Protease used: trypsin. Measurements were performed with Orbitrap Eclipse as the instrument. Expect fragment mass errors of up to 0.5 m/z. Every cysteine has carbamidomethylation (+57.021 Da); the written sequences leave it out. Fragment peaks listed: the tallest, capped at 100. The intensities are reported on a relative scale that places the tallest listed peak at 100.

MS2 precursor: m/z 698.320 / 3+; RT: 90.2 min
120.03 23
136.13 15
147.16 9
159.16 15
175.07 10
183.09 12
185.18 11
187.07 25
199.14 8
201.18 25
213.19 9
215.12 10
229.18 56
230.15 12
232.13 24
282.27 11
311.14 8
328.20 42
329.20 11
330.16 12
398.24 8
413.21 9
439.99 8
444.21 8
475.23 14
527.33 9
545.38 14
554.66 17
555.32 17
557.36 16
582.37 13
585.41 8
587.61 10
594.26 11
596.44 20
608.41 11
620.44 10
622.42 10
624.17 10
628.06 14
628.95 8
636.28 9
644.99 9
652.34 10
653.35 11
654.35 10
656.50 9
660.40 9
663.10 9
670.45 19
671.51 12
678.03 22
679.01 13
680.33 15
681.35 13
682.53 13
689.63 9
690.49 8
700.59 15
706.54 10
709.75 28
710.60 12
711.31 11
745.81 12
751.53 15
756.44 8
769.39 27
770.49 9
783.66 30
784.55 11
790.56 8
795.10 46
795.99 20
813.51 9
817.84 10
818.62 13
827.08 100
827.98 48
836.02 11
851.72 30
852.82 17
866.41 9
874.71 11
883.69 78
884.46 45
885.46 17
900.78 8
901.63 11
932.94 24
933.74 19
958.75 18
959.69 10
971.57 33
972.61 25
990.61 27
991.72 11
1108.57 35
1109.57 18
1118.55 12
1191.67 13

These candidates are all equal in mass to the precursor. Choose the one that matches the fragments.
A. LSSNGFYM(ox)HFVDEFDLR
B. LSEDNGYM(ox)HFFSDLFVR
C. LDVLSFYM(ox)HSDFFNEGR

C fits best.

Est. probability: 99%
Annotation:
mz,ion
120.03,imm. F
136.13,imm. Y
175.07,y1
201.18,a2
215.12,y2-NH3
229.18,b2
232.13,y2
328.20,b3
475.23,y4
622.42,y5
663.10,b11^2
709.75,y11^2
769.39,y6
770.49,y6 isotope
783.66,y12^2
827.08,y13^2
866.41,y7-H2O
883.69,y14^2
884.46,y7
885.46,y7 isotope
932.94,y15^2
971.57,y8
972.61,y8 isotope
990.61,y16^2
1108.57,y9
1109.57,y9 isotope